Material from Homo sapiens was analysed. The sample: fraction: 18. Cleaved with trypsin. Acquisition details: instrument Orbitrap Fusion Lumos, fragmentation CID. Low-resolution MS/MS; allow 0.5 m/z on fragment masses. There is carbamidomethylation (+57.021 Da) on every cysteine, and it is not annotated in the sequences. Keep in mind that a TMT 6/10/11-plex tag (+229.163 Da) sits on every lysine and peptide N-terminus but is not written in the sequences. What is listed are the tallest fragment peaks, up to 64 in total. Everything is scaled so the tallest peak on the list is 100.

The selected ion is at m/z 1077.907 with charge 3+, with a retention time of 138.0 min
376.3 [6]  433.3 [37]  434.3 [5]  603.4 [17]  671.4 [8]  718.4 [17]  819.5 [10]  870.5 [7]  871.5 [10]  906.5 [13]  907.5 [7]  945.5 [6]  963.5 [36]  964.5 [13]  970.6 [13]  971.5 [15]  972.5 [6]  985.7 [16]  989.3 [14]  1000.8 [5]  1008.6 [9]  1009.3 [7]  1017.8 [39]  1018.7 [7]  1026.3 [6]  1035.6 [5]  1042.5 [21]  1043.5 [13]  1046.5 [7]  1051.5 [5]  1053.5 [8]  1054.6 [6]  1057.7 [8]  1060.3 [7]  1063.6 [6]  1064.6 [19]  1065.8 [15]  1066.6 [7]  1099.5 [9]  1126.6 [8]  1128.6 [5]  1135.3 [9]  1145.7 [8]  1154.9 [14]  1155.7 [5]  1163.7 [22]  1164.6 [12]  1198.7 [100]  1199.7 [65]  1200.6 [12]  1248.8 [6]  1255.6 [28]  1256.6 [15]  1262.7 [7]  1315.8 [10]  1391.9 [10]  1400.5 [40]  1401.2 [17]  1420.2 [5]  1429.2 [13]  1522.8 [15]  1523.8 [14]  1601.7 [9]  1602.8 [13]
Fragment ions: 376.3 y1, 433.3 y2, 434.3 y2 M+1, 603.4 y4, 671.4 b4, 718.4 y5, 819.5 y6, 906.5 y7, 907.5 y7 M+1, 945.5 y8-H2O, 963.5 y8, 964.5 y8 M+1, 971.5 b7, 972.5 b7 M+1, 985.7 b18++, 989.3 y18++, 1008.6 y19-H2O++, 1017.8 y19++, 1042.5 b8, 1043.5 b8 M+1, 1046.5 y9-H2O, 1064.6 y9, 1099.5 b9, 1135.3 b21++, 1145.7 y10-H2O, 1163.7 y10 or b22++, 1198.7 b10, 1199.7 b10 M+1, 1248.8 b24-H2O++, 1255.6 b11, 1256.6 b11 M+1, 1262.7 y11, 1400.5 b27++, 1522.8 b14, 1523.8 y13
Top hit: VWGVGNEAGVGPGLGEW[Trp->Kynurenin]AVVTGSTDGIGK (0.85)
Mods: oxidation to kynurenine on W17
Formula: C138[13C]8H229N35[15N]2O45
Share of listed intensity explained: 73%
Cleavages seen: 17 of 28
Source protein: Very-long-chain 3-oxoacyl-CoA reductase (HSD17B12, Q53GQ0)
Protein's organism: Homo sapiens
Order not shown by the fragments: V1-V4, G5-E7, P12-L14, G15-E16, W17-A18, G26-I27